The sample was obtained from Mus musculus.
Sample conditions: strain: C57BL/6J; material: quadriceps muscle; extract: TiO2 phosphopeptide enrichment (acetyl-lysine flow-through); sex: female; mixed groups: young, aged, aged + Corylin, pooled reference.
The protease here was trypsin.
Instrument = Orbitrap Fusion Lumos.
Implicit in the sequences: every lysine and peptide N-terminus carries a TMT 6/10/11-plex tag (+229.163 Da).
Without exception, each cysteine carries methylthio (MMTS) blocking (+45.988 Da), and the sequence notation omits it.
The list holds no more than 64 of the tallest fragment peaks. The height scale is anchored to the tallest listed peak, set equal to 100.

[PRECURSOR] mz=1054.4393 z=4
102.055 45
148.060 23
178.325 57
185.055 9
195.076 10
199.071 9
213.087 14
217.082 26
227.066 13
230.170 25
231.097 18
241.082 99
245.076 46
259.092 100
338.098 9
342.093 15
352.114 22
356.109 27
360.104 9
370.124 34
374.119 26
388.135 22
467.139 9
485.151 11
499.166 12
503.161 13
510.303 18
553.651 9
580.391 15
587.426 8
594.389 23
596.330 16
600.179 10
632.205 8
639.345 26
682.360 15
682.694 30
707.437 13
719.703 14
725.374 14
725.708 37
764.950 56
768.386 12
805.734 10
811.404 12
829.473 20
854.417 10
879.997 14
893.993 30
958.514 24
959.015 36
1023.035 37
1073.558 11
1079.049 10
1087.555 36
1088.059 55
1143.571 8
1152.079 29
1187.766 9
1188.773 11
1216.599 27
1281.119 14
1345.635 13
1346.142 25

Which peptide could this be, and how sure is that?
1) KKNEPEDEEEEEEEEEEEDDEEEEEDEE, 99%

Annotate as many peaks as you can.
y1 at 148.060, b1 at 587.426, b4 at 1187.766, b4^2 at 594.389, b6^2 at 707.437, b7^2 at 764.950, b7^3 at 510.303, b8^2 at 829.473, b9^2 at 893.993, b9^3 at 596.330, b10^2 at 958.514, b10^3 at 639.345, b11^2 at 1023.035, b11^3 at 682.360, b12^2 at 1087.555, b12^3 at 725.374, b13^2 at 1152.079, b13^3 at 768.386, b14^2 at 1216.599, b14^3 at 811.404, b15^2 at 1281.119, b15^3 at 854.417, b16^2 at 1345.635, y2-18 at 259.092, y3-18 at 374.119, y4-18 at 503.161, y5-18 at 632.205, b12-17^2 at 1079.049, b13-17^2 at 1143.571, ED-28 internal at 217.082, ED-18 internal at 227.066, ED internal at 245.076, EDD-18 internal at 342.093, EDD internal at 360.104, EEE-18 internal at 370.124, EEE internal at 388.135, E immonium at 102.055, whole tag at 230.170, b11^3 M+1 at 682.694, b10^2 M+1 at 959.015, b12^2 M+1 at 1088.059, b4 M+1 at 1188.773, b16^2 M+1 at 1346.142

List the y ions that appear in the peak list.
y1.

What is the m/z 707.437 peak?
Peak at m/z 707.437, assigned b6^2: the first 6 residues (KKNEPE), charge 2+.

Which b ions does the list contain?
b1, b4, b6, b7, b8, b9, b10, b11, b12, b13, b14, b15 and b16.

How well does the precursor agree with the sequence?
m/z calculated: 1054.4434. Resulting error: -3.9 ppm.